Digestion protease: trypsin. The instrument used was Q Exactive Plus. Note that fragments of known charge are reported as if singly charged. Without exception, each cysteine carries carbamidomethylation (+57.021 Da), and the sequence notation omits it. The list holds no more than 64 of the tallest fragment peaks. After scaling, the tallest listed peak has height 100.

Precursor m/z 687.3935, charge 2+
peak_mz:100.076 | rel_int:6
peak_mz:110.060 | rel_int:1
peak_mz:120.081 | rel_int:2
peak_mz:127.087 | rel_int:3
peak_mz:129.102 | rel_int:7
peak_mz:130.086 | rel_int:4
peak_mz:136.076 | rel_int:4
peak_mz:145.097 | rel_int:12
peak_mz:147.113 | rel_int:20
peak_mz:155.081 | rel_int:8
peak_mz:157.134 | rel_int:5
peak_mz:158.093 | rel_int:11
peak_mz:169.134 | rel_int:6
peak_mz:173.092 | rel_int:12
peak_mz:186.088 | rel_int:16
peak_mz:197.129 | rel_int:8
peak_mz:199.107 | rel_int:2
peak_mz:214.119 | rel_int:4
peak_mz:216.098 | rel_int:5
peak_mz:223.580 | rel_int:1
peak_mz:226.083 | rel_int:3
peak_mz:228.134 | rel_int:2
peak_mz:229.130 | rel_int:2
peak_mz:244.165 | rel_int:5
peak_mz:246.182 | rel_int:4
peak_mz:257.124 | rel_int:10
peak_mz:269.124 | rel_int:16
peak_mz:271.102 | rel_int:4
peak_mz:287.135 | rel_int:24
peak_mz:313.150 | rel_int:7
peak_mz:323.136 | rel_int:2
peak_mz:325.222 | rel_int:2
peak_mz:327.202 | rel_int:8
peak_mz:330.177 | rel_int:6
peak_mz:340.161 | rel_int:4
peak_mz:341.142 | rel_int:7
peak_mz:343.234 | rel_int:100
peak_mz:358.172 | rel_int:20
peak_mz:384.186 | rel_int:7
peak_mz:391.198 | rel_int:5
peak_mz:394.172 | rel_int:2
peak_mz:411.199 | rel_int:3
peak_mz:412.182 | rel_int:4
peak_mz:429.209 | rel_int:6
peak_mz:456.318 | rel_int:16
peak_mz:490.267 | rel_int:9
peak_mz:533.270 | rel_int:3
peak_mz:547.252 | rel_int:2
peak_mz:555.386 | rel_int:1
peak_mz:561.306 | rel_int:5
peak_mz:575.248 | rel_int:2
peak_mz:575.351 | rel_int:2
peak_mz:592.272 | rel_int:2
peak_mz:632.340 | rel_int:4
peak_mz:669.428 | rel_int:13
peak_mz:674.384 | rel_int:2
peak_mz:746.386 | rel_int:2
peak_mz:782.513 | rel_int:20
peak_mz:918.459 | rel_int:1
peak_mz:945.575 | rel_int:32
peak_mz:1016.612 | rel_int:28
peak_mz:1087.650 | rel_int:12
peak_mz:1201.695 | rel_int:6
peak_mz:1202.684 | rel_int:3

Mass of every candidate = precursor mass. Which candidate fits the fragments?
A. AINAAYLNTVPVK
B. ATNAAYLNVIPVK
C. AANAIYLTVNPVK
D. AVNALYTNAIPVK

Option B. Match counts for b and y ions: 3 for A, 17 for B, 4 for C and 6 for D.

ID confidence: 0.99
Annotation:
m/z 147.113: y1
m/z 246.182: y2
m/z 343.234: y3
m/z 456.318: y4
m/z 555.386: y5
m/z 669.428: y6
m/z 782.513: y7
m/z 945.575: y8
m/z 1016.612: y9
m/z 1087.650: y10
m/z 1201.695: y11
m/z 173.092: b2
m/z 287.135: b3
m/z 358.172: b4
m/z 429.209: b5
m/z 592.272: b6
m/z 918.459: b9
m/z 129.102: y1-H2O
m/z 130.086: y1-NH3
m/z 325.222: y3-H2O
m/z 155.081: b2-H2O
m/z 269.124: b3-H2O
m/z 340.161: b4-H2O
m/z 341.142: b4-NH3
m/z 411.199: b5-H2O
m/z 412.182: b5-NH3
m/z 575.248: b6-NH3
m/z 145.097: a2
m/z 330.177: a4
m/z 158.093: internal NA-CO
m/z 169.134: internal PV-CO
m/z 186.088: internal NA
m/z 197.129: internal PV
m/z 214.119: internal NV
m/z 216.098: internal TN
m/z 228.134: internal LN
m/z 257.124: internal NAA
m/z 327.202: internal LNV
m/z 391.198: internal YLN
m/z 490.267: internal YLNV
m/z 136.076: imm(Y)